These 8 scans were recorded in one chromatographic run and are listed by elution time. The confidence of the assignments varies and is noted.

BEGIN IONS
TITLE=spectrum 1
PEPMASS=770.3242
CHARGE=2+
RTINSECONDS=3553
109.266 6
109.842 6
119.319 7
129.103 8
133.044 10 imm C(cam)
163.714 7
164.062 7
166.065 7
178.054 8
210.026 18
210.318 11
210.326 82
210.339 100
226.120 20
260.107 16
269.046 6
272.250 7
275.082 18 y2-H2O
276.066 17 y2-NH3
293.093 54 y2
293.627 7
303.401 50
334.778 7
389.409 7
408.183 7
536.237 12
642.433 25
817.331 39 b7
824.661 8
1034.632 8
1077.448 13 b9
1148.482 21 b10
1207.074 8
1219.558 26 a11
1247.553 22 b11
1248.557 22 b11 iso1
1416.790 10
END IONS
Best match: RPSSNC(cam)DPYAVC(cam)N
Assignment confidence: 90%

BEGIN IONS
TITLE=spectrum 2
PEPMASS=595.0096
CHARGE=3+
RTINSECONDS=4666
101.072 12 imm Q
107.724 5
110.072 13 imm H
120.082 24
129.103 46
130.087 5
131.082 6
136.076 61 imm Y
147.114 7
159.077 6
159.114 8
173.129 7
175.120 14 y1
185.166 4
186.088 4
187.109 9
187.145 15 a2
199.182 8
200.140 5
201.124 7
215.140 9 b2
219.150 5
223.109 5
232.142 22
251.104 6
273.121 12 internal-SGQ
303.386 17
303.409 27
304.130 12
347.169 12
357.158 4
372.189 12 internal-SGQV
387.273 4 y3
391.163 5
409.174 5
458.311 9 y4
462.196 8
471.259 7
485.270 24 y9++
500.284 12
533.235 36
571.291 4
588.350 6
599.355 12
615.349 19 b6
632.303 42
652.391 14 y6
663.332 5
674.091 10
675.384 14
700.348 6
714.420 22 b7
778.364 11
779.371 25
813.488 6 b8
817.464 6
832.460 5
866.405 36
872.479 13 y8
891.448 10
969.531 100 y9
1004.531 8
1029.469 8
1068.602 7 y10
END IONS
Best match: TLKSGQVVPGYGHAVLR isolated at M+1
Assignment confidence: 99%

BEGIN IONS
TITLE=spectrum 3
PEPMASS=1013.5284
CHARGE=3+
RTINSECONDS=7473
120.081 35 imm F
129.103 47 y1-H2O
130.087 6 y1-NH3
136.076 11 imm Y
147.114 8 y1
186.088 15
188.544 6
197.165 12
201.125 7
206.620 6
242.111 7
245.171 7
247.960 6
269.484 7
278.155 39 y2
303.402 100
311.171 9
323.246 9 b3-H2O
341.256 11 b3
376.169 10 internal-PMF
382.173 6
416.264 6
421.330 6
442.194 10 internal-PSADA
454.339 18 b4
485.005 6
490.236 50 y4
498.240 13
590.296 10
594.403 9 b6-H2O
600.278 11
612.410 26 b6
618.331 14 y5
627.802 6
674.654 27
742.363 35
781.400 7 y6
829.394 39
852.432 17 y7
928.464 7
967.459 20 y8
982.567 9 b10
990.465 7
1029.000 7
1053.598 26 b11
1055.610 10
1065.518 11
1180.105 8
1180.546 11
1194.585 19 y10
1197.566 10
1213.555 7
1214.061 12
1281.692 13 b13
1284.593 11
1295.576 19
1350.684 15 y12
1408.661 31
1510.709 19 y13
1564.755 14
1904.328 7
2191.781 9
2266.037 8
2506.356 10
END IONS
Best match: KVIISAPSADAPMFVC(cam)GVNLDAYKPDMK isolated at M+1
Assignment confidence: 90%

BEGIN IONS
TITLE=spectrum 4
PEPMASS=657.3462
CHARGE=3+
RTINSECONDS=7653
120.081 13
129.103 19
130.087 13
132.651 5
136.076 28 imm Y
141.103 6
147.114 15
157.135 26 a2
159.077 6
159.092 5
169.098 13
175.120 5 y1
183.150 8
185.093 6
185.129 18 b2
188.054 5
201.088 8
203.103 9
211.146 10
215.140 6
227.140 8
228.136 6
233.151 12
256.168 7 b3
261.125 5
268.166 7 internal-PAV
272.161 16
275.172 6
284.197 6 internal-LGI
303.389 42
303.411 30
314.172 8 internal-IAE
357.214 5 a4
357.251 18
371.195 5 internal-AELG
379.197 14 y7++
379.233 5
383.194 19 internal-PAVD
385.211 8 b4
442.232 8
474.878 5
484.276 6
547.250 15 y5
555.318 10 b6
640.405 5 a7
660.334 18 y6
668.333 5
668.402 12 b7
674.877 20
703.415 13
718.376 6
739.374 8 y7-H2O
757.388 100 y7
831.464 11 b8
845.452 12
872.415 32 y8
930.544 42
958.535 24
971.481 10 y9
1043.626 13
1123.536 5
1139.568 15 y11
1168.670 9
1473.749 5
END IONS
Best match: AIAELGIYPAVDPLD(-h2o)STSR
Assignment confidence: 45%
Competing matches: AIAELGIYPAVDPLDST(-h2o)SR, probability 20%; AIAELGIYPAVDPLDSTS(-h2o)R, probability 10%; AIAELGIYPAVDPLDS(-h2o)TSR, probability 10%
Localization is not certain.

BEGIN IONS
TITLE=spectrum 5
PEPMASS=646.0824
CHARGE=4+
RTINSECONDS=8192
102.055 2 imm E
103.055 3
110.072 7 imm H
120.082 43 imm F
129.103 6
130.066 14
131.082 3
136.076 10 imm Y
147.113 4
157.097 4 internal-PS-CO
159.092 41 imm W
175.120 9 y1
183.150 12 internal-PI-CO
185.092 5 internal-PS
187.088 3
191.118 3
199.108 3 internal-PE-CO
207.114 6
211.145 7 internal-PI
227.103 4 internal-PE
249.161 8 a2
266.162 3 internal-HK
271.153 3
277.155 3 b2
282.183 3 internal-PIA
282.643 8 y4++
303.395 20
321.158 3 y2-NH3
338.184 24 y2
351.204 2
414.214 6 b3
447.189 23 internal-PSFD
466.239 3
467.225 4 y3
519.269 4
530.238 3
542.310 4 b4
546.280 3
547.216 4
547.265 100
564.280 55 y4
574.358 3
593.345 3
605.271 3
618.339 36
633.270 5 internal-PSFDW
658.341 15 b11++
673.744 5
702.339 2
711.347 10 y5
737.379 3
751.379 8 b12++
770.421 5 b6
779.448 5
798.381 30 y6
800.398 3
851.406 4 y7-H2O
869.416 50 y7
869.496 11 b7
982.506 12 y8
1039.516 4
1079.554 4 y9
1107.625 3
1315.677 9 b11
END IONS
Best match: YIHKLDVPSFDWPIASFPEYR isolated at M+1
Assignment confidence: 99%

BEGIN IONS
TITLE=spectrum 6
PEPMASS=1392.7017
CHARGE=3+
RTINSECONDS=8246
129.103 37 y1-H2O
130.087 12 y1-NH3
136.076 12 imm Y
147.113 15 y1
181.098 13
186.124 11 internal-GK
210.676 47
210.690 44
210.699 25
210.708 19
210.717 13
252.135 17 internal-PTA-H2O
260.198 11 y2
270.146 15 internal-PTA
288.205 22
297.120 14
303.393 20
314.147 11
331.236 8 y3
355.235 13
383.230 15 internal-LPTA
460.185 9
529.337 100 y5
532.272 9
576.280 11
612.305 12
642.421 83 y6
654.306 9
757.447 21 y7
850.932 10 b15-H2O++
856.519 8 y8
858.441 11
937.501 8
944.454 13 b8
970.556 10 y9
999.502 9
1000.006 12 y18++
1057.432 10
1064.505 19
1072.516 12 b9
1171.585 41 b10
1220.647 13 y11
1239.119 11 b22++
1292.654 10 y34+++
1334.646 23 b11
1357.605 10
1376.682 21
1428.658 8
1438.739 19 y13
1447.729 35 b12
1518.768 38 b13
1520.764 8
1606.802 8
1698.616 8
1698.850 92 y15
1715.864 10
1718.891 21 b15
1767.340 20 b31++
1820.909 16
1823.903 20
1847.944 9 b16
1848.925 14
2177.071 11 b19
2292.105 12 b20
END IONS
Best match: LADLMERDQVYLASLETLDN(deam)GKPYSMSYNVDLPTAIK isolated at M+1
Assignment confidence: 90%

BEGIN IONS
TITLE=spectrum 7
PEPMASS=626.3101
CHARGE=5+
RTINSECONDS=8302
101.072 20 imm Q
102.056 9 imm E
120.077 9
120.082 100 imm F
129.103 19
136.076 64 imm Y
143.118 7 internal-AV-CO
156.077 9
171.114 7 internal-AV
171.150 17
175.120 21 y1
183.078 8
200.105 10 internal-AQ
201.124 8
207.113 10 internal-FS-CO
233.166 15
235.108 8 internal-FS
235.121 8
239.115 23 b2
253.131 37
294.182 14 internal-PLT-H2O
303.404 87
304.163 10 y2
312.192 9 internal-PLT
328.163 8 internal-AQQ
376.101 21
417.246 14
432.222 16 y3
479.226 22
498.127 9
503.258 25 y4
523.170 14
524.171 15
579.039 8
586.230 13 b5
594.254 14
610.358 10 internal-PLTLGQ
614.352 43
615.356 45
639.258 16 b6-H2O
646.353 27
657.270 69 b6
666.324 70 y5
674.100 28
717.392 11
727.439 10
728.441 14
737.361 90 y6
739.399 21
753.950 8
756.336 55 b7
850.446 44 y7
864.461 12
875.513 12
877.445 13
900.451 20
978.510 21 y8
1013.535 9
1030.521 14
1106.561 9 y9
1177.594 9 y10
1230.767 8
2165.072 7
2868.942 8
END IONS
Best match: THTMDAVPLTLGQEFSGYAQQLAYAQER isolated at M+2
Assignment confidence: 98%

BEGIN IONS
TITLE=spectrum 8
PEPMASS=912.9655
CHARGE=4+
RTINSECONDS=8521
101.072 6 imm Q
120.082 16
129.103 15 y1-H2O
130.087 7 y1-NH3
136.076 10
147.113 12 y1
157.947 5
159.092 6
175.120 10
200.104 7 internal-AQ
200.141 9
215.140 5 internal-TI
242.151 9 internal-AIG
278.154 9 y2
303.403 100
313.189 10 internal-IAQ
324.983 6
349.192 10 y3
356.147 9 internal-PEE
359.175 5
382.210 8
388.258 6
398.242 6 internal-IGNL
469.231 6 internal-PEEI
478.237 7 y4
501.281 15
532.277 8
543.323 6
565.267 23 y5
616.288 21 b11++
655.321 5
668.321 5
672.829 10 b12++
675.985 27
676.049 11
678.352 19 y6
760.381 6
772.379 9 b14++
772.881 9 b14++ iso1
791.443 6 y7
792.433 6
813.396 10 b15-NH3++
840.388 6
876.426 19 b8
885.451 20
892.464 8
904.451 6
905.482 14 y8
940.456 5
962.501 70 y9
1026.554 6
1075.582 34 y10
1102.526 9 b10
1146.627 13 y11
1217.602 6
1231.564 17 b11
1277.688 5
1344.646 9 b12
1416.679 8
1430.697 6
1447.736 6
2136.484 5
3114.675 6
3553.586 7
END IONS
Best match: TM(ox)SRPVSTPEEIAQVATISANGDQAIGNLISEAMK isolated at M+3
Assignment confidence: 75%
Competing matches: TM(ox)SRPVSTPEEIAQVATISAN(deam)GDQAIGNLISEAMK isolated at M+2, probability 10%
A deamidated peptide is hard to tell from a heavier isotope of the unmodified one.

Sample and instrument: The biological source of the sample is Drosophila melanogaster. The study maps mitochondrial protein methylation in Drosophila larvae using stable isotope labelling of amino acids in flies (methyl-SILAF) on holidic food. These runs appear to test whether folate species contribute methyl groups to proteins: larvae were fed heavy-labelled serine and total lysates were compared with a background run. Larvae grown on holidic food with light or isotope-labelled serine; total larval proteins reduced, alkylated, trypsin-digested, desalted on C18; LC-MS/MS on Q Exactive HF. The digesting enzyme was trypsin. The spectra were recorded with HCD fragmentation.